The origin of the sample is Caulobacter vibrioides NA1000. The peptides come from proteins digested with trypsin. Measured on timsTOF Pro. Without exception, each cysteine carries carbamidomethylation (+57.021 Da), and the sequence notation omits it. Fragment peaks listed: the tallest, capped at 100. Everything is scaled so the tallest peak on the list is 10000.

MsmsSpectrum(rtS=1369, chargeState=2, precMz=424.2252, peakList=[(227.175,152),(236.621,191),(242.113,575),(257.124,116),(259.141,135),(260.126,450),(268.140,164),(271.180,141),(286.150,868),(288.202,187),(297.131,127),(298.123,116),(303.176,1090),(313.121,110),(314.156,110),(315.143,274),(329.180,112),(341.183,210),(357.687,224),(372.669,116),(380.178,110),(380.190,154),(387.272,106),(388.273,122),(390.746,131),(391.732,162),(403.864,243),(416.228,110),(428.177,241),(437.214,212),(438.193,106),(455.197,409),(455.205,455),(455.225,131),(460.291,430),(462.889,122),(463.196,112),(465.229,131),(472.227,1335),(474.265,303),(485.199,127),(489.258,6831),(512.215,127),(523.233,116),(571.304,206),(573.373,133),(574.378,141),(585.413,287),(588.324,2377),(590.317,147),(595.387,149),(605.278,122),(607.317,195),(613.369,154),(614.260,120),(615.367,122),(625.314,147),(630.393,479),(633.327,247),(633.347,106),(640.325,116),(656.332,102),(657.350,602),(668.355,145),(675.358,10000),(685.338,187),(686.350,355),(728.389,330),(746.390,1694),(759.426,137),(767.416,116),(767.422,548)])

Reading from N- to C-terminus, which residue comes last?
Arginine [R].

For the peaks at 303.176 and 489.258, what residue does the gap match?
Gap of 186.082 observed, consistent with residue mass 186.079 for tryptophan (W).

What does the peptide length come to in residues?
8 residues in total.

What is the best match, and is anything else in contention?
#1 TASVWGAR (0.99)

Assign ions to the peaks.
y6 675.358; y4 489.258; y5 588.324; y7 746.390; y4-NH3 472.227; y3 303.176; y3-NH3 286.150; y6-H2O 657.350; b3-H2O 242.113; b3 260.126; y7-H2O 728.389; int WGA 315.143; b4-H2O 341.183; y5-NH3 571.304; y4-NH3++ 236.621; y6-H2O++ 329.180

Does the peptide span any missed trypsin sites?
None were missed.